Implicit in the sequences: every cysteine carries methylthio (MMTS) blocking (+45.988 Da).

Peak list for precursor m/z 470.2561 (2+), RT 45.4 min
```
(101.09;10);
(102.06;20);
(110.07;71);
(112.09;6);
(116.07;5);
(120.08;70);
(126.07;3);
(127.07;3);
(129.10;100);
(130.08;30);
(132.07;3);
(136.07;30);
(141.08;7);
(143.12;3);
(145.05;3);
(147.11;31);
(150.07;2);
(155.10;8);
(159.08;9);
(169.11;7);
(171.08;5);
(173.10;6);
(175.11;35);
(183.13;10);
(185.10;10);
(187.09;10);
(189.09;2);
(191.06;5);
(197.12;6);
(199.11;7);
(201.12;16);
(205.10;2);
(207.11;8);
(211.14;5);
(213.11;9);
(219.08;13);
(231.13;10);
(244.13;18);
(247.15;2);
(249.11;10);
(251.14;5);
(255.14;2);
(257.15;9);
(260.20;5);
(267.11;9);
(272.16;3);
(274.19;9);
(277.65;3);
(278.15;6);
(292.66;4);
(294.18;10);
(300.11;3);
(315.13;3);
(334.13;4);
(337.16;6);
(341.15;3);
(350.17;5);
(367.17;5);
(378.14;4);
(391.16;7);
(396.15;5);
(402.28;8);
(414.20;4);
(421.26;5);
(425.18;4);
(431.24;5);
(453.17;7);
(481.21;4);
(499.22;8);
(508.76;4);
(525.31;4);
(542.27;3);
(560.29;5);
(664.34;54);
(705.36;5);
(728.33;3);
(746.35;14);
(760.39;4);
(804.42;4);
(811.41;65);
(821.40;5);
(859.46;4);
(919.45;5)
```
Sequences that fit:
- KFGGEFVR | 95%
Modifications: none | Monoisotopic mass: 938.4974 Da | Explained intensity: 23% | Bond coverage: 4 of 7 | Protein match: Large ribosomal subunit protein bL27 (rpmA, A8FJQ0) | Residues: 25-32 | Order not fixed by the main ion series: G3-E5, V7-R8
Peak identities:
112.09  immonium R-17
120.08  immonium F
274.19  y2
391.16  int. FGGE
421.26  y3
664.34  y6
811.41  y7

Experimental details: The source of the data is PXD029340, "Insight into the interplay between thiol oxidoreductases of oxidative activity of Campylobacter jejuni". The specimen is from Campylobacter jejuni subsp. jejuni 81116. Experimental condition: strain: 81116; genome: CP000814; material: cells; extract: periplasmic proteins (osmotic shock, TCA precipitation); medium: BHI with 5% fetal bovine serum; time: 16-18 h; setting: microaerobic, 37 °C. Cleaved with trypsin. Measurements were performed with Q Exactive as the instrument.